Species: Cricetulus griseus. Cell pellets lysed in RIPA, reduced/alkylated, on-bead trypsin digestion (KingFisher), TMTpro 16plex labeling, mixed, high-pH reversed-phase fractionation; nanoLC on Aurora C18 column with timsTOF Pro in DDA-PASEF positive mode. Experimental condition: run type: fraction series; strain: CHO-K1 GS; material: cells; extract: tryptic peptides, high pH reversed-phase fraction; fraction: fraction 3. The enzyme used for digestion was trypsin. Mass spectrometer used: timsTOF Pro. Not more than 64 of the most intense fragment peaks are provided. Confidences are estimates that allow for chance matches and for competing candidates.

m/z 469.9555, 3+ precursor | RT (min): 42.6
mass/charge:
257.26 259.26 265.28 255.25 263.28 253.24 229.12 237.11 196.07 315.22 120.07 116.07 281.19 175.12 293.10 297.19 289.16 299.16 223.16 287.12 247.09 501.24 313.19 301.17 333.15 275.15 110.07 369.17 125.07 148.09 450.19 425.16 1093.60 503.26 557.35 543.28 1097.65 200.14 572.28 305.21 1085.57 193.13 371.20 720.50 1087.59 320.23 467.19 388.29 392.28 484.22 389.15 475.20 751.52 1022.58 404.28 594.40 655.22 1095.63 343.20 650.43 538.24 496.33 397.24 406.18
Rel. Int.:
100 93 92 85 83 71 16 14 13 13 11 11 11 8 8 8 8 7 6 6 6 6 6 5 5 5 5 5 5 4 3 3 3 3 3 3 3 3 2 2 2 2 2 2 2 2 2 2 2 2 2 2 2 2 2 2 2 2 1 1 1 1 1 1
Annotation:
175.12  y1 +R
289.16  y2 +N
501.24  y4 +PD
572.28  y5 +A
404.28  b1 +[TMTpro]-V
484.22  y4-17
305.21  whole tag
Top candidate: [TMTpro]-VK[TMTpro]APDNR
Confidence: good
Modified residues: a TMTpro tag on the N-terminus and a TMTpro tag on K2
Formula: C49[13C]14H108N14[15N]4O17
Theoretical neutral mass: 1406.8491 Da
Precursor mass error: -3.1 ppm
Matched intensity: 4%
Cleavages seen: 5 of 6
Observed mass: 1406.845 Da
Order not fixed by the main ion series: P4-D5